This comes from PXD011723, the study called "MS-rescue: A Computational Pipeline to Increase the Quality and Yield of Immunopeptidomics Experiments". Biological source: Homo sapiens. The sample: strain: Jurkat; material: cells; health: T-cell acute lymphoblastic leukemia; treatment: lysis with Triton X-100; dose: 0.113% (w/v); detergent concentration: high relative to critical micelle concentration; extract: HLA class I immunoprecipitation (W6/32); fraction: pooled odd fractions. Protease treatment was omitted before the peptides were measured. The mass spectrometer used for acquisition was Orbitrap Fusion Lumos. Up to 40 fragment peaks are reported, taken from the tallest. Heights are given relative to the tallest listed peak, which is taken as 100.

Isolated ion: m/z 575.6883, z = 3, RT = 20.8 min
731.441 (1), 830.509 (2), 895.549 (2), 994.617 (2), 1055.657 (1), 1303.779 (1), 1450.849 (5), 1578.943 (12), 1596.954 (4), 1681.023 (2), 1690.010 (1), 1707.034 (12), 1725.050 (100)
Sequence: KVRGQTPKVAKQEKK (confidence 90%)
Mods: none; Formula: C75H137N25O21; Calculated mass: 1724.0421 Da; Mass error: +0.6 ppm; Cleavages seen: 6 of 14; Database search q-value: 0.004; Protein match: Ubiquitin-like FUBI-ribosomal protein eS30 fusion protein (FAU, P62861); Organism: Homo sapiens; Measured neutral mass: 1724.043 Da
Peak identities: 731.441 y6, 830.509 y7, 895.549 b8, 994.617 b9, 1055.657 y9, 1450.849 b13, 1578.943 b14, 1596.954 y14, 1725.050 prec